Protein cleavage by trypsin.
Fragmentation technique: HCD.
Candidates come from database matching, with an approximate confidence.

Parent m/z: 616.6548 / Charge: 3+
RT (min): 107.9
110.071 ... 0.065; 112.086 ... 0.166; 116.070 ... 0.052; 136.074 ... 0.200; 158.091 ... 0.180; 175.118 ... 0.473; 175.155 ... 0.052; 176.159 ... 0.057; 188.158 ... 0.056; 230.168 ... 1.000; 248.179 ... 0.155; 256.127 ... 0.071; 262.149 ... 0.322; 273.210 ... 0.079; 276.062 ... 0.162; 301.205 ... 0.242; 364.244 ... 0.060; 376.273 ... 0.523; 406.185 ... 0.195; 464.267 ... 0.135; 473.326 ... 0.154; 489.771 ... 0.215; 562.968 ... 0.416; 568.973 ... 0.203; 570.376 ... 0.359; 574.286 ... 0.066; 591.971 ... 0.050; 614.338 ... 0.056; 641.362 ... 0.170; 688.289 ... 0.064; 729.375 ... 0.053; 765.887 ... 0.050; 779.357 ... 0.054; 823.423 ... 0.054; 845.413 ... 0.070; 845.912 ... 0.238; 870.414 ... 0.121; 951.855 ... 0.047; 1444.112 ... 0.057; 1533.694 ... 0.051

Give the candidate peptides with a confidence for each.
[+229.1629]-AYYQDK[+229.1629]TEESR
Probability: 0.99
Other contenders: none close

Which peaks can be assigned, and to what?
Imm-R-NH3 112.09; Imm-Y 136.07; y1-NH3 158.09; y1 175.12; whole tag 230.17; y2 262.15; a1 273.21; b1 301.21; b2 464.27; y6^2+ 489.77; b6^2+ 614.34; b8^2+ 729.38; b5 870.41

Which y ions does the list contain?
y1, y2 and y6.